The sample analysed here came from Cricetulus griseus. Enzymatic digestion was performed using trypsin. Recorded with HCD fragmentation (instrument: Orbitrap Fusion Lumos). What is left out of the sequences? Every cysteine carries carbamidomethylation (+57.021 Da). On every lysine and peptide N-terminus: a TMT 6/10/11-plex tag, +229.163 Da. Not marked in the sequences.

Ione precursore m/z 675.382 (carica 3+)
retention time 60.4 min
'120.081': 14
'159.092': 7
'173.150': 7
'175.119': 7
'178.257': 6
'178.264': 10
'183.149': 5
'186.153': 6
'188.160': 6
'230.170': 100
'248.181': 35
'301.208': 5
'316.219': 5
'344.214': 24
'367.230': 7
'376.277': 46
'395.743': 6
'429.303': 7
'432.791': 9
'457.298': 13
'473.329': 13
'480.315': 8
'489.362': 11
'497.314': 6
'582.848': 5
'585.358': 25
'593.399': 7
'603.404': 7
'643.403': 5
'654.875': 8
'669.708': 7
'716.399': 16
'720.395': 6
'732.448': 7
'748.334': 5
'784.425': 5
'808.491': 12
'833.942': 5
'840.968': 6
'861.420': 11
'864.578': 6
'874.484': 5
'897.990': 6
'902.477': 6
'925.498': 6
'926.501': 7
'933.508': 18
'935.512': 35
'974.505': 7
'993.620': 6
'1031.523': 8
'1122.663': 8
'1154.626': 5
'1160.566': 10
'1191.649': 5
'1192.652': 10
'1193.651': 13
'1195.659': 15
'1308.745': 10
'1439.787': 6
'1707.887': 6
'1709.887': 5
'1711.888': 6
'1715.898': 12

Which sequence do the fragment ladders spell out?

With a charge of 3+, the precursor at m/z 675.382 amounts to 2023.124 Da as a neutral molecule.

y series, C-terminal end first, starting from the mass of water plus a proton (19.018):
y1 376.277: +357.259 = K(+229.16)
y3 864.578: +488.301 = perhaps K(+229.16) + M (order unknown)
y4 993.620: +129.042 = E
y5 1122.663: +129.043 = E
y6 1308.745: +186.082 = W
y7 1439.787: +131.042 = M
Interval from the last y ion to the full peptide (MH+): 584.34 = residues left unassigned

With a proton (1.007) as the starting point, the b ladder from the N-terminus reads:
b1 344.214: +343.207 = N with the terminal +229.16
b2 457.298: +113.084 = L/I
b3 585.358: +128.060 = Q
b4 716.399: +131.041 = M
b5 902.477: +186.078 = W
b6 1031.523: +129.046 = E
b7 1160.566: +129.043 = E
Last b -> MH+ - H2O (whole peptide): 845.55 = residues left unassigned

These steps get as far as NLQMWEE[488.301 Da]K, leaving the gaps open. Leu and Ile weigh the same, so both are written L.

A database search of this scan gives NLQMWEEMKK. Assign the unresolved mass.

The gap of 488.301 is MK[+229.1629], calculated 488.298.
The whole peptide comes to 2023.120 Da, against 2023.124 measured.

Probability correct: 0.99
Fragment ions:
mz,ion
376.277,y1
864.578,y3
432.791,y3++
993.620,y4
497.314,y4++
1122.663,y5
1308.745,y6
654.875,y6++
1439.787,y7
720.395,y7++
784.425,y8++
840.968,y9++
344.214,b1
457.298,b2
585.358,b3
716.399,b4
902.477,b5
1031.523,b6
1160.566,b7
316.219,a1
429.303,a2
874.484,a5
669.708,precursor-NH3+++
159.092,W immonium
230.170,intact tag